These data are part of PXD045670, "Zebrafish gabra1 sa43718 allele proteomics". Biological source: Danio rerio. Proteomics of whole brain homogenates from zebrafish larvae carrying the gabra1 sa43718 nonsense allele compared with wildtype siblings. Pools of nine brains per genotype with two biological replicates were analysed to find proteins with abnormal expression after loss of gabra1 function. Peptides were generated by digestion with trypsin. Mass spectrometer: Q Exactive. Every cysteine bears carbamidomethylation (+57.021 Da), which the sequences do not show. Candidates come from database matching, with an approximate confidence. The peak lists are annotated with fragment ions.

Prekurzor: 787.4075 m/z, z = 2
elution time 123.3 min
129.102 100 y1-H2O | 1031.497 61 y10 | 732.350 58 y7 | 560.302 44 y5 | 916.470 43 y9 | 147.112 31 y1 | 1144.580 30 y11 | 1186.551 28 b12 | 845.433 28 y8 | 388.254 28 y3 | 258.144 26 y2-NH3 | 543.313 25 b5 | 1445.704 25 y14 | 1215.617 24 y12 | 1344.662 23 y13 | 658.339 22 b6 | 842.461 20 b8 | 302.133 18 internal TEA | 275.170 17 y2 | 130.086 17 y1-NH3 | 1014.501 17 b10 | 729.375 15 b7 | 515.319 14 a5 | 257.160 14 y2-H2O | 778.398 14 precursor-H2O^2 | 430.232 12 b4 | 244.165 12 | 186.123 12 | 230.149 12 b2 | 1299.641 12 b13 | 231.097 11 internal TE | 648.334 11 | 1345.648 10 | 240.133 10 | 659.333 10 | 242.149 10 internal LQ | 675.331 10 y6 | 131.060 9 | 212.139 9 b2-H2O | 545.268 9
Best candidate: KTEAIDALGDGDLQK
Confidence in the match: high, 99%
Chemical formula: C66H112N18O26
Calculated monoisotopic mass: 1572.7995 Da
Matched intensity: 91%
Cleavages seen: 13 of 14
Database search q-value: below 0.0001
Protein match: Hsc70-interacting protein (st13, Q6NX98)
Protein positions: 121-135
Taxon: Danio rerio
Neutral mass: 1572.800 Da